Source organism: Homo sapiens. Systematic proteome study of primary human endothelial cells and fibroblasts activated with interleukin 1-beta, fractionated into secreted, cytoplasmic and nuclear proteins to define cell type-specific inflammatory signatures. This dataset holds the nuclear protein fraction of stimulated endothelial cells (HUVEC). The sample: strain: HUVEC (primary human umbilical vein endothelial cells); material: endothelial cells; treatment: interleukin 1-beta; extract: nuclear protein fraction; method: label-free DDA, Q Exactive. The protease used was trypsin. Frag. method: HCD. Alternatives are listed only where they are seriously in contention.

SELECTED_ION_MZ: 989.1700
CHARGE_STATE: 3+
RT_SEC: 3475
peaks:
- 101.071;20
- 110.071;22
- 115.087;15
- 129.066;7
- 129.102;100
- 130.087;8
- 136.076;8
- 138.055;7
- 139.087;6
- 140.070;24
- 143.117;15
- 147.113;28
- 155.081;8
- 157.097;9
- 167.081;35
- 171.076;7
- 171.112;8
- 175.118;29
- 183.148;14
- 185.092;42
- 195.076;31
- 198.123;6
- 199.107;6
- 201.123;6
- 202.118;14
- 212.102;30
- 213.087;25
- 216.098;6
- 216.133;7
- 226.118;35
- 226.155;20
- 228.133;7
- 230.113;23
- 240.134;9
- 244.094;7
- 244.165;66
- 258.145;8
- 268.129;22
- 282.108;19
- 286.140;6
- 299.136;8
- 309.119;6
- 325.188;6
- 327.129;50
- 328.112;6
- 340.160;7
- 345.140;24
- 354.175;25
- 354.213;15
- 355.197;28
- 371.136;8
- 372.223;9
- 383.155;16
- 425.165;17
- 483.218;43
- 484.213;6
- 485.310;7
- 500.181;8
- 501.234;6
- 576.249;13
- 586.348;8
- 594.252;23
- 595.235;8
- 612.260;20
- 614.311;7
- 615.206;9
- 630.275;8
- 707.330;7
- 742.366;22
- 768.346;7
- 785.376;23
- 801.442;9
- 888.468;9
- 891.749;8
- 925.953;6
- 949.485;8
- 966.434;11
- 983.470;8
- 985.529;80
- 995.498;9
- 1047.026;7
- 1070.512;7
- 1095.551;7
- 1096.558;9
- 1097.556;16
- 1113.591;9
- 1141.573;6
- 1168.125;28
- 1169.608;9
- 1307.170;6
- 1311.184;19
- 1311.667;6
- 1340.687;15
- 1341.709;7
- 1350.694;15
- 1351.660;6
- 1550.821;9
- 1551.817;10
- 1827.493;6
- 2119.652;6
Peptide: QTDPSTPQQESSKPLGGIQPSSQTIQPK at M+1
Probability: 90%
Other possibilities: n/a
Bond coverage: 12 of 27
Stretches of unproven order: Q1-T2, P4-T6, P7-I18, S22-Q23
Annotation:
m/z 101.071: a_1
m/z 129.102: y_1-H2O
m/z 130.087: y_1-NH3
m/z 147.113: y_1
m/z 202.118: a_2
m/z 212.102: b_2-H2O
m/z 213.087: b_2-NH3
m/z 226.155: y_2-H2O
m/z 228.133: internal LGG
m/z 230.113: b_2
m/z 244.165: y_2
m/z 268.129: internal PST-H2O
m/z 286.140: internal PST
m/z 325.188: internal PLGG
m/z 327.129: b_3-H2O
m/z 328.112: b_3-NH3
m/z 345.140: b_3
m/z 354.175: internal PQQ
m/z 354.213: y_3-H2O
m/z 355.197: y_3-NH3
m/z 372.223: y_3
m/z 425.165: b_4-NH3
m/z 483.218: internal PQQE
m/z 485.310: y_4
m/z 586.348: y_5
m/z 612.260: b_6-H2O
m/z 614.311: internal PSSQTI
m/z 630.275: b_6
m/z 801.442: y_7
m/z 888.468: y_8
m/z 985.529: y_9
m/z 1096.558: y_10-NH3
m/z 1097.556: y_10-NH3 isotope
m/z 1113.591: y_10
m/z 1168.125: y_22++